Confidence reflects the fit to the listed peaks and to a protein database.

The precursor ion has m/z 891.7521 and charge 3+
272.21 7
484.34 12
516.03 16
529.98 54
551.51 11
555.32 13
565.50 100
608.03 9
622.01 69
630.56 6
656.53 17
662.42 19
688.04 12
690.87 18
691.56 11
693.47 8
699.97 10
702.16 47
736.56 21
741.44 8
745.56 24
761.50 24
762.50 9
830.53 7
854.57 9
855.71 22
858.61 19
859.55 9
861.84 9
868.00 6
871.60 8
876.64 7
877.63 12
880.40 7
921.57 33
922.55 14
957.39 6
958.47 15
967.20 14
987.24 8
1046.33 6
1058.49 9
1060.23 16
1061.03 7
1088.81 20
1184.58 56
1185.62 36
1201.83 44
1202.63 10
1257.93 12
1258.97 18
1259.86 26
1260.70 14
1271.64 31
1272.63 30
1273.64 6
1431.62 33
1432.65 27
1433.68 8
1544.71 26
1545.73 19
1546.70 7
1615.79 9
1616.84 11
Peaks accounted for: 272.21 y2, 529.98 b7(2+), 555.32 y5, 565.50 b8(2+), 622.01 b9(2+), 662.42 b4, 702.16 b10(2+), 736.56 b11-H2O(2+), 741.44 y6, 745.56 b11(2+), 761.50 b5, 762.50 b5+i, 858.61 b13(2+), 868.00 y15-H2O(2+), 921.57 b6, 922.55 b6+i, 958.47 y8, 967.20 b15(2+), 1058.49 b7, 1060.23 b16(2+), 1088.81 b17(2+), 1184.58 y10, 1185.62 y10+i, 1201.83 b19(2+), 1271.64 y11, 1272.63 y11+i, 1431.62 y12, 1432.65 y12+i, 1544.71 y13, 1545.73 y13+i, 1615.79 y14, 1616.84 y14+i
Peptide: (tmtpro)-ATGQVC(cam)HALC(cam)SPEGC(cam)WGPEPR (confidence 99%)
Mods: a TMTpro tag on the N-terminus, carbamidomethylation on C6, carbamidomethylation on C10 and carbamidomethylation on C15 | Calculated mass: 2672.2219 Da | Mass error: +4.7 ppm | Explained intensity: 71% | From protein: Epidermal growth factor receptor (EGFR, P00533) | Location: 501-521 | Species: Homo sapiens | Precursor neutral mass: 2672.234 Da | Order not shown by the fragments: A1-Q4, P12-E13, G14-C15, P18-E19, P20-R21

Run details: The origin of the sample is Homo sapiens. The enzyme used for digestion was trypsin. The peptide ions were fragmented by CID; the mass spectrometer was Orbitrap Fusion. Low-resolution MS/MS; allow 0.5 m/z on fragment masses.